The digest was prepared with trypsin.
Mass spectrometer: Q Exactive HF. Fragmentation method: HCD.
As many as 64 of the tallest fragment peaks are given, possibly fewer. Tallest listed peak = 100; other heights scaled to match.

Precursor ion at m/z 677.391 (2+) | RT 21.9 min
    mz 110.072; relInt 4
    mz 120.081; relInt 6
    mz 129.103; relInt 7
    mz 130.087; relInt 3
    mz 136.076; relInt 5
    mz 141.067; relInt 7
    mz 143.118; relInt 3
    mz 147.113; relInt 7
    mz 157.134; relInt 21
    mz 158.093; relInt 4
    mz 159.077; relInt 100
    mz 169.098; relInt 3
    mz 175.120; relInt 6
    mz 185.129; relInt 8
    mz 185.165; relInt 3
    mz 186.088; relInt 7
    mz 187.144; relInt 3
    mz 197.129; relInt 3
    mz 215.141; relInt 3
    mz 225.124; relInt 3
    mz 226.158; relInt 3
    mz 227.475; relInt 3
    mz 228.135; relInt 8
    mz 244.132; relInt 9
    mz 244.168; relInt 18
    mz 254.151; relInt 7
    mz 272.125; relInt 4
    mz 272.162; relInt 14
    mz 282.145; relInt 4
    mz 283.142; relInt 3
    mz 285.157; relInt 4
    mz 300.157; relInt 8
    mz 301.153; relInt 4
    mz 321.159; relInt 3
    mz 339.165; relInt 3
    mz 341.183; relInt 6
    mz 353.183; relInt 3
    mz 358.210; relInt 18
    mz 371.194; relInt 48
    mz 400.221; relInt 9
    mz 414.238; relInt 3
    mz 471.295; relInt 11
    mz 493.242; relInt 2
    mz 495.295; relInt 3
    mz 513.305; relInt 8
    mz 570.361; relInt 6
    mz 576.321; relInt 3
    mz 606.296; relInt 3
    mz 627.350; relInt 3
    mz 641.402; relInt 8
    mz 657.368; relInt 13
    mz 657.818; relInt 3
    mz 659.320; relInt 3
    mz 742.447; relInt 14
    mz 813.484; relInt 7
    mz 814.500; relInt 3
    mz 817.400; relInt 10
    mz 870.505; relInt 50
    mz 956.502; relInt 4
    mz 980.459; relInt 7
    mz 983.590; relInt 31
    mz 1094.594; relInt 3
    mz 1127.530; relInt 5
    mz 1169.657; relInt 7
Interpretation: ALE[Carbamidomethyl]LGATAVINPK
Posterior probability: 90%
Modified residues: carbamidomethylation on E3
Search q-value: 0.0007
Fragment ions: y1-H2O (129.103); y1-NH3 (130.087); y1 (147.113); a2 (157.134); b2 (185.129); y2-H2O (226.158); int IN (228.135); int ATA (244.132); y2 (244.168); int TAV-H2O (254.151); int TAV (272.162); int LE[Carbamidomethyl]-H2O (282.145); int LE[Carbamidomethyl] (300.157); int GATA (301.153); y3-NH3 (341.183); b3-H2O (353.183); y3 (358.210); b3 (371.194); y4 (471.295); y5 (570.361); y11-H2O++ (576.321); y6 (641.402); y7 (742.447); y8 (813.484); y9 (870.505); y10 (983.590); y11 (1169.657)